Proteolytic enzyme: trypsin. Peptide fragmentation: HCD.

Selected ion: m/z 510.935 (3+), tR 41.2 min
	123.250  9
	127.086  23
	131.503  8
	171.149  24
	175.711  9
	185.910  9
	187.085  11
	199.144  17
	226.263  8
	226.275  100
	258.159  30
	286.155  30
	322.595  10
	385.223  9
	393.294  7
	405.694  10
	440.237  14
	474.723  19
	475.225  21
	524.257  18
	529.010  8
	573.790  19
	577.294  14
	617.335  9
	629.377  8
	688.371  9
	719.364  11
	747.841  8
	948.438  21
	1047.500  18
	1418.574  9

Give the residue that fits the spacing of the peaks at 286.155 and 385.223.
Difference 99.068, in line with valine (V) (residue mass 99.068).

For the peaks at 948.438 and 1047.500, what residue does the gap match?
With a residue mass of 99.068, valine (V) matches the gap of 99.062.

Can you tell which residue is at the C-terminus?
R, that is, arginine.

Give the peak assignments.
mz,ion
440.237,y4
577.294,y5 +H
719.364,y7 +AA
948.438,y10 +GGD
474.723,y10++
1047.500,y11 +V
524.257,y11++
573.790,y12++ +V
286.155,b2 +VW
385.223,b3 +V
258.159,a2
475.225,y10++ 13C

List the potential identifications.
VWVVVGGDAAHHAGR
Match confidence: very high

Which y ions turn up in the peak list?
y4, y5, y7, y10, y11 and y12.

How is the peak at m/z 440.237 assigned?
Ion y4 is the peak at m/z 440.237: the last 4 residues (HAGR), charge 1+.